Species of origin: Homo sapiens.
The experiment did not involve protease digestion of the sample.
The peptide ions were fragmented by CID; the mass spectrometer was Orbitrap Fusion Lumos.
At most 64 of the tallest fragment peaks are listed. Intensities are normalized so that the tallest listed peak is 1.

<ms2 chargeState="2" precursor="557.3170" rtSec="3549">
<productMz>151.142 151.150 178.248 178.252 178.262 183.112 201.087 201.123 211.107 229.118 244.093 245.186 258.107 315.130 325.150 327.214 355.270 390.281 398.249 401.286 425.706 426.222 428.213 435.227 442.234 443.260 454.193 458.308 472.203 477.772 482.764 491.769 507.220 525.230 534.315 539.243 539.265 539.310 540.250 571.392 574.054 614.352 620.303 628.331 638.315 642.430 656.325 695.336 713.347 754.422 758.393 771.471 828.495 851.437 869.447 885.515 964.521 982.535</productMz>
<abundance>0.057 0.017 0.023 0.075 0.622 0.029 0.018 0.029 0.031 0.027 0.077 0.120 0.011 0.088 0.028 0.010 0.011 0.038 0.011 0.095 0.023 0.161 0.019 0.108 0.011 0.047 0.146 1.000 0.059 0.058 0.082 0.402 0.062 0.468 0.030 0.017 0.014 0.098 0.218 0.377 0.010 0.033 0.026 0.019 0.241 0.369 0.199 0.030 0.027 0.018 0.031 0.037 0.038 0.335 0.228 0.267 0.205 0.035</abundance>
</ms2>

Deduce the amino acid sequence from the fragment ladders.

Precursor record: m/z 557.3170 | charge 2+ | neutral mass 1112.619 Da.

y ions: C-terminus first, starting mass water plus a proton (19.018):
y2 245.186: +226.168 = a gap consistent with L/I + L/I
y3 401.286: +156.100 = R
y4 458.308: +57.022 = G
y5 571.392: +113.084 = L/I
y6 642.430: +71.038 = A
y7 771.471: +129.041 = E
y8 828.495: +57.024 = G
y9 885.515: +57.020 = G
From the last y ion up to MH+: 228.11 = tentatively D + L/I, or E + V, or M + P, order unknown

b ions, from the N-terminus, starting at a proton (1.007):
b2 229.118: +228.111 = tentatively D + L/I, or E + V, or M + P, order unknown
b 472.203: +243.085 = tentatively D + Q, or E + N, or G + W, order unknown
b 656.325: +184.122 = tentatively A + L/I, order unknown
b 713.347: +57.022 = G
b 869.447: +156.100 = R
b 982.535: +113.088 = L/I
Whole peptide (MH+, less water) minus the last b ion: 113.08 = L/I

Together the steps give [228.111 Da]GGEALGRLL, with each open stretch written as its mass. L = Leu or Ile.

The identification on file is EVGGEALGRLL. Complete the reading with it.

EV accounts for the 228.111 gap (calc. 228.111).
Whole peptide: calculated 1112.619 Da, measured 1112.619.

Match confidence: 0.99
Peak annotations:
m/z 245.19: y(2)+
m/z 401.29: y(3)+
m/z 458.31: y(4)+
m/z 571.39: y(5)+
m/z 642.43: y(6)+
m/z 771.47: y(7)+
m/z 828.50: y(8)+
m/z 885.52: y(9)+
m/z 443.26: y(9)++
m/z 229.12: b(2)+
m/z 472.20: b(5)+
m/z 656.33: b(7)+
m/z 713.35: b(8)+
m/z 869.45: b(9)+
m/z 435.23: b(9)++
m/z 982.54: b(10)+
m/z 491.77: b(10)++
m/z 211.11: b(2)-H2O+
m/z 325.15: b(4)-H2O+
m/z 454.19: b(5)-H2O+
m/z 525.23: b(6)-H2O+
m/z 638.32: b(7)-H2O+
m/z 695.34: b(8)-H2O+
m/z 851.44: b(9)-H2O+
m/z 426.22: b(9)-H2O++
m/z 964.52: b(10)-H2O+
m/z 482.76: b(10)-H2O++
m/z 201.12: a(2)+
m/z 628.33: a(7)+
m/z 201.09: internal-EA
m/z 244.09: internal-GGE
m/z 258.11: internal-GEA
m/z 315.13: internal-GGEA
m/z 327.21: internal-LGR
m/z 398.25: internal-ALGR